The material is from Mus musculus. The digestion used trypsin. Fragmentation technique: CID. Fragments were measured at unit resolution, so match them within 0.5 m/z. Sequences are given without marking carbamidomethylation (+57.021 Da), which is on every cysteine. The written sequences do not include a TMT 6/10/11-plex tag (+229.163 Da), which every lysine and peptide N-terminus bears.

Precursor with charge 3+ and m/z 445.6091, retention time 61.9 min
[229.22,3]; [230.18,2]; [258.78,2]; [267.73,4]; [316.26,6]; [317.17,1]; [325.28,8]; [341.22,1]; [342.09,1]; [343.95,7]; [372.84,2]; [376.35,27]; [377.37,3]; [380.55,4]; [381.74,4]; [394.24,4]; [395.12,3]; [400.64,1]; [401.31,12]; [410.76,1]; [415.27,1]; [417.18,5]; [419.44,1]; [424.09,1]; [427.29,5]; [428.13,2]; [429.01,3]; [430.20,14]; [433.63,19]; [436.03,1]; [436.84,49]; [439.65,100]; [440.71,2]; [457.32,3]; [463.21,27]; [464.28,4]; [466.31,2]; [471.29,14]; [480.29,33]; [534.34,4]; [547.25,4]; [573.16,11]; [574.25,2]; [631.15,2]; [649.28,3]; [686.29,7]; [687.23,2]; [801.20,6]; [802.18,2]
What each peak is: 376.35 is y1 +K; 463.21 is y2 +S; 534.34 is y3 +A; 267.73 is y3++; 649.28 is y4 +D; 325.28 is y4++; 573.16 is b3 +MLV; 686.29 is b4 +I; 401.31 is b5++ +D; 436.84 is b6++ +A; 480.29 is b7++ +S; 471.29 is b7-H2O++; 439.65 is precursor-H2O+++; 377.37 is y1 iso1; 464.28 is y2 iso1; 574.25 is b3 iso1; 687.23 is b4 iso1
Proposed peptide: MLVIDASK - 0.99
Mods: only the fixed ones | Molecular formula: C54[13C]8H109N11[15N]2O16S | Error: +0.7 ppm | Matched intensity: 73% | Species: Mus musculus